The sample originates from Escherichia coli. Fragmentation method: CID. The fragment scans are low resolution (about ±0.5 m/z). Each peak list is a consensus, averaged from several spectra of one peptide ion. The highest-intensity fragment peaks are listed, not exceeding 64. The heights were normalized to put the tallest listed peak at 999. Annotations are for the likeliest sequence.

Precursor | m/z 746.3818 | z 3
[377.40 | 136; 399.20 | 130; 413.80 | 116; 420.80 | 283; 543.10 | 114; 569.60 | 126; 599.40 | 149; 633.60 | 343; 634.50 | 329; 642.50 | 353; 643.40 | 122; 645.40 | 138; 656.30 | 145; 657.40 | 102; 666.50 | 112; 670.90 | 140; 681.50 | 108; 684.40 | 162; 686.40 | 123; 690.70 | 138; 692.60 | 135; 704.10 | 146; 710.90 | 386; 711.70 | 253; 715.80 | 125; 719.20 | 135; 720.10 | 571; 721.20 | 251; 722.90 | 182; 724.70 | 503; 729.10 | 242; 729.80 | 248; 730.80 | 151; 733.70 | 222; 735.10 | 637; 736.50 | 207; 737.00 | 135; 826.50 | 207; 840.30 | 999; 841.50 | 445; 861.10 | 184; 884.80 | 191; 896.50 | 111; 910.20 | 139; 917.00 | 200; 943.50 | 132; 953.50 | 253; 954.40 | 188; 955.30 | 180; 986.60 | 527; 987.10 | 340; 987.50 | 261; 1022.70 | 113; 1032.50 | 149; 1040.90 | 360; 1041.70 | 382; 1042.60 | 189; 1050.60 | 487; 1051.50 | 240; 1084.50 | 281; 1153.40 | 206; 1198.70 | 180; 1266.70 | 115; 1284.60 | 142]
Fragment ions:
399.20: y3 +SHR
656.30: y6 +SAV
377.40: y7++ +P
840.30: y8 +S
420.80: y8++
953.50: y9 +L
986.60: y19++
1050.60: y20++ +Q
684.40: b6
826.50: b8 +AA
413.80: b8++
1084.50: b10 +EE
599.40: b11++ +L
1284.60: b12 +S
1032.50: b20++
954.40: y9 13C
Peptide call: HQSFALAAEELSLSPSAVSHR - 99%
Modified residues: none | Chemical formula: C97H153N29O32 | Calculated monoisotopic mass: 2236.1236 Da | Intensity explained: 29% | Protein's organism: Escherichia coli | Order not shown by the fragments: S3-L6, S16-V18, S19-H20